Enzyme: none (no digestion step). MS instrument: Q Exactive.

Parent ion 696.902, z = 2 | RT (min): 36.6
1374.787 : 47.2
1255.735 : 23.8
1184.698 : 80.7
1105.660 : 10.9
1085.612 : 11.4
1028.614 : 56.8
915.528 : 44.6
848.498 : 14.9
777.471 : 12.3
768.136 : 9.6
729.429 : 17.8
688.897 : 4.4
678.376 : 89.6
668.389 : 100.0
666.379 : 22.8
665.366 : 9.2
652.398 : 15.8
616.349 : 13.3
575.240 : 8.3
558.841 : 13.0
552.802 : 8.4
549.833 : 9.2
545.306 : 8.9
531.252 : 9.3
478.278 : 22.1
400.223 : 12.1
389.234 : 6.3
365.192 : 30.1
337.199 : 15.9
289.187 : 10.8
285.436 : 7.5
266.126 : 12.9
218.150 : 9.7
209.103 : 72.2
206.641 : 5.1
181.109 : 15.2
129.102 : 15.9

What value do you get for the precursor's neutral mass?
Evaluating 2 × (m/z − 1.00728) gives 1391.789 Da.

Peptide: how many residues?
Residues: 14.

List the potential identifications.
HAGVISVLAQQAAK (confidence 99%)

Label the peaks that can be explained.
mz,ion
129.10,y1-H2O
181.11,a2
209.10,b2
218.15,y2
266.13,b3
289.19,y3
337.20,a4
365.19,b4
389.23,b8(2+)
400.22,y4-NH3
478.28,b5
545.31,y5
552.80,b11(2+)
616.35,y6
729.43,y7
777.47,b8
848.50,b9
915.53,y9
1028.61,y10
1184.70,y12
1255.74,y13

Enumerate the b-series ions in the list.
b2, b3, b4, b5, b8, b9 and b11.